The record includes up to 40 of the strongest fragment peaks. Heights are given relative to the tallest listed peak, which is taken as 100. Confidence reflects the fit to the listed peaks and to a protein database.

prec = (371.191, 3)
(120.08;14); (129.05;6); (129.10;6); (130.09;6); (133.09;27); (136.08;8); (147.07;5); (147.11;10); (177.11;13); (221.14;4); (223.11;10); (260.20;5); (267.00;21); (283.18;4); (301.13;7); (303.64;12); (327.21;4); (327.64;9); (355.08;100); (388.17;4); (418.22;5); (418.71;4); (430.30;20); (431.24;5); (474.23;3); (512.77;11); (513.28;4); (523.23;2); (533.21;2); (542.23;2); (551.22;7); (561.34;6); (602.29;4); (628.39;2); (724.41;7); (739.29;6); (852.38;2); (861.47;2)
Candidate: SYHYMGLLK (almost certain, 99%)
Molecular formula: C52H78N12O13S; Theoretical neutral mass: 1110.5532 Da; Intensity explained: 29%; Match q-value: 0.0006; Protein: Eukaryotic translation initiation factor 3 subunit J (LOC101515212, A0A3Q7K7Z7); Position in protein: 142-150; Protein's organism: Cicer arietinum; Neutral mass: 1110.551 Da; Residues the ladder does not order: none
Peak assignments:
- y1, 147.11
- y2, 260.20
- y4, 430.30
- y5, 561.34
- y6, 724.41
- y7, 861.47
- y7^2+, 431.24
- y8^2+, 512.77
- b4, 551.22
- b6, 739.29
- b7, 852.38
- b4-H2O, 533.21
- b8-H2O^2+, 474.23
- a2, 223.11
- a4, 523.23
- Y immonium, 136.08

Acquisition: Species: Cicer arietinum. The protease used was trypsin. Measured on TripleTOF 6600.